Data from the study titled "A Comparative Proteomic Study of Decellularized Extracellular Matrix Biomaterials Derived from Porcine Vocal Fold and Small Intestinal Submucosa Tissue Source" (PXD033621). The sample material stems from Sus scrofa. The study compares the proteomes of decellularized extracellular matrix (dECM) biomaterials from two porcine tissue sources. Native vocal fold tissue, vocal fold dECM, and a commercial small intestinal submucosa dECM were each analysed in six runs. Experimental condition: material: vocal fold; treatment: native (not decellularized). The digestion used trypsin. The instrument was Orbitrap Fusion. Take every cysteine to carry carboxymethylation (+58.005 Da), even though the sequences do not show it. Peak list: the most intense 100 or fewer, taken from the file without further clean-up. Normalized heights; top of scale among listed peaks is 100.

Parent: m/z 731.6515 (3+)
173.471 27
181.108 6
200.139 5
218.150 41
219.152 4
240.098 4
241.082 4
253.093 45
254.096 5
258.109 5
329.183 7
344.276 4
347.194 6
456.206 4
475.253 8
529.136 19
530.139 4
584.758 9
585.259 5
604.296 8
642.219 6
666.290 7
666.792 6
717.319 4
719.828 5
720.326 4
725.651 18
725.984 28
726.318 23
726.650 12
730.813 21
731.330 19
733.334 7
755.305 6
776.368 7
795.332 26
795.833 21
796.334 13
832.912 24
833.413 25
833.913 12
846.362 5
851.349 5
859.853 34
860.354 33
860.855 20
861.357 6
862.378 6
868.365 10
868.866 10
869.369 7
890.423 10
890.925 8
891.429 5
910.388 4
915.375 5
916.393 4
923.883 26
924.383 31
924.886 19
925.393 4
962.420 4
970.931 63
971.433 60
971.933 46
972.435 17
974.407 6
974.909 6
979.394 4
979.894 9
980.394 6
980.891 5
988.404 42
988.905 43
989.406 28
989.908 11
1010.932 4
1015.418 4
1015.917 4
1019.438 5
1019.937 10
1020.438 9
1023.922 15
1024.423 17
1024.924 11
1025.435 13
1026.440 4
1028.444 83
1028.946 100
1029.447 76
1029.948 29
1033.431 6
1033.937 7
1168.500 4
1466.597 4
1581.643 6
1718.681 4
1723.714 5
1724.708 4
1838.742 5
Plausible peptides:
  HDCDLLREQYEEEQEAK (99%)
Mods: only the fixed ones; Molecular formula: C90H137N25O37S; Calculated mass: 2191.9328 Da; Precursor error: -0.1 ppm; Share of listed intensity explained: 87%; Bond coverage: 15 of 16; Observed mass: 2191.933 Da
What each peak is: y2-H2O (200.139), y2 (218.150), y2 iso1 (219.152), int. EQ-H2O (240.098), b2 (253.093), b2 iso1 (254.096), int. EQ (258.109), y3-H2O (329.183), y3 (347.194), b7^2 (456.206), y4 (475.253), b4 (529.136), b4 iso1 (530.139), b9^2 (584.758), b9^2 iso1 (585.259), y5 (604.296), b5 (642.219), b10^2 (666.290), b10^2 iso1 (666.792), y11^2 (719.828), y11^2 iso1 (720.326), parent-H2O^3 (725.651), parent-NH3^3 (725.984), parent-NH3^3 iso1 (726.318), parent-NH3^3 iso2 (726.650), y6 (733.334), b6 (755.305), y12^2 (776.368), b12^2 (795.332), b12^2 iso1 (795.833), b12^2 iso2 (796.334), y13^2 (832.912), y13^2 iso1 (833.413), y13^2 iso2 (833.913), b13^2 (859.853), b13^2 iso1 (860.354), b13^2 iso2 (860.855), b13^2 iso3 (861.357), y7 (862.378), y14^2 (890.423), y14^2 iso1 (890.925), y14^2 iso2 (891.429), b14-NH3^2 (915.375), b14^2 (923.883), b14^2 iso1 (924.383), b14^2 iso2 (924.886), b14^2 iso3 (925.393), y15-NH3^2 (962.420), y15^2 (970.931), y15^2 iso1 (971.433), y15^2 iso2 (971.933), y15^2 iso3 (972.435), b15-H2O^2 (979.394), b15-NH3^2 (979.894), b15-NH3^2 iso1 (980.394), b15-NH3^2 iso2 (980.891), b15^2 (988.404), b15^2 iso1 (988.905), b15^2 iso2 (989.406), b15^2 iso3 (989.908), b16-NH3^2 (1015.418), b16-NH3^2 iso1 (1015.917), y16-H2O^2 (1019.438), y16-NH3^2 (1019.937), y16-NH3^2 iso1 (1020.438), b16^2 (1023.922), b16^2 iso1 (1024.423), b16^2 iso2 (1024.924), y16^2 (1028.444), y16^2 iso1 (1028.946), y16^2 iso2 (1029.447), y16^2 iso3 (1029.948), b9 (1168.500)